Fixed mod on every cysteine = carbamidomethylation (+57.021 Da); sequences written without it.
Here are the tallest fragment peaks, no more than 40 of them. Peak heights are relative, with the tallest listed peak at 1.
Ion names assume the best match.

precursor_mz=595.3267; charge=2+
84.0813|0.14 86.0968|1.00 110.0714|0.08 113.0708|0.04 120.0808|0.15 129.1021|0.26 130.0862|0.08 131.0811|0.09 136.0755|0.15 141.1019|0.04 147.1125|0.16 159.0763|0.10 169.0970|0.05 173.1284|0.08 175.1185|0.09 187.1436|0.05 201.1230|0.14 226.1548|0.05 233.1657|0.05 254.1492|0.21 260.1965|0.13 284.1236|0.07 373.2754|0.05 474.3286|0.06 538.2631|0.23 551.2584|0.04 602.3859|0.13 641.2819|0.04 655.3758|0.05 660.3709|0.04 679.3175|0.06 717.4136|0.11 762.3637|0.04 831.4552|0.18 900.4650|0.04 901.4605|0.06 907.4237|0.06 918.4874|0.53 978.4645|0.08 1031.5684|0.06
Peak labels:
K-NH3 immonium 84.08
L/I immonium 86.10
y1-H2O 129.10
y1-NH3 130.09
a2 131.08
y1 147.11
b2 159.08
internal-IS-CO 173.13
internal-IS 201.12
b3-H2O 254.15
y2 260.20
y4 474.33
y6 602.39
y7 717.41
y8 831.46
y9-NH3 901.46
y9 918.49
y10 1031.57
Match: GTISNDGATILK
Certainty: very strong
Elemental formula: C50H88N14O19
Calculated mass: 1188.6350 Da
Precursor error: +3.2 ppm
Share of listed intensity explained: 69%
Backbone bonds with an ion: 8 of 11
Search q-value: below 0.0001
Source protein: T-complex protein 1 subunit eta (A0A7M6UCQ1)
Position in protein: 55-66
Measured neutral mass: 1188.639 Da
Order not fixed by the main ion series: G1-T2, G7-A8, T9-I10

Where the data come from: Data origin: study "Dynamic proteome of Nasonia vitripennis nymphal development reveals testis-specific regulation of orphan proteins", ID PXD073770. Species sampled: Nasonia vitripennis. Digestion: trypsin. The measurements were made on Q Exactive HF.